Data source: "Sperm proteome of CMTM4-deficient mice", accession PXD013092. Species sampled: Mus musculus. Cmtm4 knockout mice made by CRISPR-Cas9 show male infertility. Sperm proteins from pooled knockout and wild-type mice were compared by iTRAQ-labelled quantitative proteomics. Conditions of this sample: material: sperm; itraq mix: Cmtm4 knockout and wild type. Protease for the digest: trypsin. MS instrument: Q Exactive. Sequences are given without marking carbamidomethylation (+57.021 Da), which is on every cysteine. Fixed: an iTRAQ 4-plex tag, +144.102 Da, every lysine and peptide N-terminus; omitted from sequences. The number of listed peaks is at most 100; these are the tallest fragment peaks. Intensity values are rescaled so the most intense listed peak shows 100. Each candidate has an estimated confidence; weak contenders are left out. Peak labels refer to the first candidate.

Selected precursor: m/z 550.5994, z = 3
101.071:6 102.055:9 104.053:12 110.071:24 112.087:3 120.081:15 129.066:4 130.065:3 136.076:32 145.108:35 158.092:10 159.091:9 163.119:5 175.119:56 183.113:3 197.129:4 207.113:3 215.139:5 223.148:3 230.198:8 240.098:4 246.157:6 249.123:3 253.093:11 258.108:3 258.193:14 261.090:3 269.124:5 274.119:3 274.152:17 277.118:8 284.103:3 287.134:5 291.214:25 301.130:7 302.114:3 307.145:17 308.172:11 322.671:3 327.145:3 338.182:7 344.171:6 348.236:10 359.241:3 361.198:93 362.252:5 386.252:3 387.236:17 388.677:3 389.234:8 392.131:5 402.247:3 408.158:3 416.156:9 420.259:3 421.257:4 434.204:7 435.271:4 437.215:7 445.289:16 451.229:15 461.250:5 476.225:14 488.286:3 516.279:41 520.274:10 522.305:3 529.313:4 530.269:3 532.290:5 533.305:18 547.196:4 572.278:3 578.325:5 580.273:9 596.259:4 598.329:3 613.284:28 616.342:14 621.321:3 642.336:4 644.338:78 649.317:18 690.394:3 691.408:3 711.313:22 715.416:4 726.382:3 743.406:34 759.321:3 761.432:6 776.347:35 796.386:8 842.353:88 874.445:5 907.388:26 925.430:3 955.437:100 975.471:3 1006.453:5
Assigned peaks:
- y1 +R, 175.12
- y2 +W, 361.20
- y3 +D, 476.23
- y4 +H, 613.28
- y4++, 307.15
- y5 +Y, 776.35
- y5++, 388.68
- y6 +M, 907.39
- y7 +V, 1006.45
- b1 +E, 274.15
- b2 +I, 387.24
- b3 +E, 516.28
- b4 +Q, 644.34
- b5 +V, 743.41
- b6 +M, 874.45
- y1-NH3, 158.09
- y2-NH3, 344.17
- y4-NH3, 596.26
- y5-NH3, 759.32
- b5-NH3, 726.38
- a1, 246.16
- a2, 359.24
- a3, 488.29
- a4, 616.34
- internal-EQ-H2O, 240.10
- internal-HD, 253.09
- internal-EQ, 258.11
- internal-DW-CO, 274.12
- internal-YH, 301.13
- internal-DW, 302.11
- internal-YHD, 416.16
- internal-MYHD, 547.20
- immonium Q, 101.07
- immonium E, 102.06
- immonium M, 104.05
- immonium H, 110.07
- immonium R-NH3, 112.09
- immonium Y, 136.08
- immonium W, 159.09
- whole tag, 145.11
Likeliest peptide: EIEQVMYHDWR
How sure: 99%
Other candidates: none close
Molecular formula: C71[13C]3H108N19[15N]O21S | Observed mass: 1648.776 Da | Residues the ladder does not order: none